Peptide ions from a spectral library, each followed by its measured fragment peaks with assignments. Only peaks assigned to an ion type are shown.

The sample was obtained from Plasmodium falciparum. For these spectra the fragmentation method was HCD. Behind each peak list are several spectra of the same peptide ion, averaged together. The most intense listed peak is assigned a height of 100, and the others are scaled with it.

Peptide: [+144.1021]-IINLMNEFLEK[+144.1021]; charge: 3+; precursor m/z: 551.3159
1. [145.108,22] "tag ion"
2. [200.140,6] "int(IN-CO)"
3. [216.098,8] "int(NE-CO)"
4. [226.083,17] "int(NE-H2O)"
5. [228.135,8] "int(IN)"
6. [230.199,7] "a1"
7. [233.165,11] "int(FL-CO)"
8. [244.093,18] "int(NE)"
9. [258.194,16] "b1"
10. [261.158,12] "int(FL)"
11. [291.215,97] "y1"
12. [371.278,15] "b2"
13. [402.249,36] "y2-H2O"
14. [420.258,78] "y2"
15. [485.321,91] "b3"
16. [533.343,70] "y3"
17. [570.411,24] "a4"
18. [598.406,100] "b4"
19. [680.412,32] "y4"
20. [729.447,20] "b5"
21. [809.456,7] "y5"
22. [843.490,15] "b6"
23. [923.499,9] "y6"
24. [972.531,16] "b7"
Confidence: high, 99%

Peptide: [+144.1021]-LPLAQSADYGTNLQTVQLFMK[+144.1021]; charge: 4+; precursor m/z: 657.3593
1. [136.076,57] "Imm-Y"
2. [145.108,25] "tag ion"
3. [159.077,10] "int(SA)"
4. [183.149,9] "int(PL-CO)"
5. [198.087,9] "int(QS-H2O)"
6. [200.139,8] "int(NL-CO)"
7. [211.144,9] "int(PL)"
8. [216.098,8] "int(QS)"
9. [228.134,14] "int(NL)"
10. [230.198,9] "a1"
11. [242.150,8] "int(LQ)"
12. [255.109,6] "int(GTN-H2O)"
13. [258.193,28] "b1"
14. [273.119,6] "int(GTN)"
15. [274.104,9] "int(SAD)"
16. [282.181,8] "int(PLA)"
17. [291.215,100] "y1"
18. [329.182,8] "int(TNL)"
19. [410.240,7] "int(PLAQ)"
20. [422.256,51] "y2"
21. [440.336,7] "a3"
22. [468.331,50] "b3"
23. [539.369,38] "b4"
24. [569.325,43] "y3"
25. [667.428,15] "b5"
26. [682.409,19] "y4"
27. [736.451,8] "b6-H2O"
28. [793.443,10] "y5-NH3"
29. [810.468,11] "y5"
30. [940.524,14] "b8"
Confidence: high, 99%

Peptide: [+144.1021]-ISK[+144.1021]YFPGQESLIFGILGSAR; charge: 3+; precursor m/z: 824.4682
1. [136.076,26] "Imm-Y"
2. [145.108,14] "tag ion"
3. [175.119,15] "y1"
4. [283.140,13] "int(PGQ)"
5. [390.211,19] "y4"
6. [390.746,9] "b4 2+"
7. [412.183,9] "int(PGQE)"
8. [464.284,28] "b5 2+"
9. [503.294,25] "y5"
10. [541.318,10] "b7 2+"
11. [605.349,37] "b8 2+"
12. [616.378,12] "y6"
13. [669.869,41] "b9 2+"
14. [673.400,61] "y7"
15. [704.380,54] "b10-H2O 2+"
16. [713.386,71] "b10 2+"
17. [760.923,31] "b11-H2O 2+"
18. [769.929,19] "b11 2+"
19. [780.488,17] "b4"
20. [820.469,100] "y8"
21. [927.558,43] "b5"
22. [933.553,58] "y9"
23. [1046.633,15] "y10"
24. [1133.667,21] "y11"
25. [1262.712,10] "y12"
Confidence: high, 99%

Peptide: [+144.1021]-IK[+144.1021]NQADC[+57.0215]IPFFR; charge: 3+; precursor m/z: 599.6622
1. [145.108,12] "tag ion"
2. [175.119,15] "y1"
3. [217.134,6] "int(PF-CO)"
4. [245.129,6] "int(PF)"
5. [305.161,6] "y2-NH3"
6. [322.188,6] "y2"
7. [322.721,8] "b3 2+"
8. [386.750,36] "b4 2+"
9. [422.269,15] "b5 2+"
10. [469.257,9] "y3"
11. [471.269,9] "b6-NH3 2+"
12. [479.782,66] "b6 2+"
13. [549.282,13] "y4-NH3"
14. [551.286,6] "b7-NH3 2+"
15. [559.798,30] "b7 2+"
16. [566.309,100] "y4"
17. [593.989,11] "precursor-NH3 3+"
18. [616.341,6] "b8 2+"
19. [644.435,6] "b3"
20. [679.394,10] "y5"
21. [770.398,7] "y11 2+"
22. [839.425,24] "y6"
23. [954.452,14] "y7"
24. [958.558,6] "b6"
25. [1025.489,6] "y8"
Confidence: high, 99%

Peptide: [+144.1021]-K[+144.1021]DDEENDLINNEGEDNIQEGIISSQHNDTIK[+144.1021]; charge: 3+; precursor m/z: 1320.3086
1. [110.072,25] "Imm-H"
2. [145.109,20] "tag ion"
3. [228.136,9] "int(IN)"
4. [229.094,21] "int(NN)"
5. [230.079,16] "int(ND)"
6. [244.094,13] "int(EN)"
7. [252.111,9] "int(HN)"
8. [258.110,8] "int(QE)"
9. [291.216,99] "y1"
10. [315.132,10] "int(QEG)"
11. [358.138,16] "int(NNE)"
12. [404.301,23] "y2"
13. [436.245,8] "y6 2+"
14. [471.222,11] "int(INNE)"
15. [505.350,37] "y3"
16. [532.336,24] "b2"
17. [567.765,100] "b7 2+"
18. [620.377,14] "y4"
19. [624.308,25] "b8 2+"
20. [647.365,53] "b3"
21. [734.422,33] "y5"
22. [776.407,18] "b4"
23. [871.481,26] "y6"
24. [905.452,16] "b5"
25. [1019.491,15] "b6"
26. [1086.582,10] "y8"
27. [1116.503,8] "b7-H2O"
28. [1134.522,82] "b7"
29. [1173.608,24] "y9"
30. [1247.609,31] "b8"
31. [1286.688,14] "y10"
32. [1360.689,20] "b9"
33. [1456.801,8] "y12"
Confidence: high, 99%